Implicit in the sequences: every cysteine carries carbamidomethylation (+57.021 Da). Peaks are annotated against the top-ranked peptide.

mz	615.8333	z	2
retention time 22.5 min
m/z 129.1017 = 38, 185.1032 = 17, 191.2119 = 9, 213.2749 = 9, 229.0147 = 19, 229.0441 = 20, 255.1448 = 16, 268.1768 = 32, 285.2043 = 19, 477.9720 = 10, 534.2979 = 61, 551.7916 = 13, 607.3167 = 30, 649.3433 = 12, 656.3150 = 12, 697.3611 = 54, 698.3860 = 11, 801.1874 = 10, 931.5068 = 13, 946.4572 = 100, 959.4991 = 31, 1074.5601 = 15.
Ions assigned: 534.2979: y4 | 649.3433: y5 +D | 946.4572: y8 +PAE | 551.7916: y9 2+ +R | 285.2043: b2 +KR | 697.3611: b6 | 959.4991: b8 +YV | 255.1448: y2-NH3 | 268.1768: b2-NH3 | 931.5068: a8 | 607.3167: precursor-NH3 2+
ID: KRPAEDYVPR
Assignment confidence: firm
Lower-ranked matches: nothing close
Modifications: none
Formula: C54H87N17O16
Monoisotopic mass: 1229.6517 Da
Precursor error: +0.3 ppm
Matched intensity: 69%
Observed mass: 1229.652 Da

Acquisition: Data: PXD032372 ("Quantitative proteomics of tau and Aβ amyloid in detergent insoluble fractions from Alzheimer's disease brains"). Taxon: Homo sapiens. Recorded for this sample: material: frontal cortex; clinical group: Alzheimer's disease. enzyme=Lys-N. Mass spectrometer Orbitrap Eclipse, fragmentation HCD.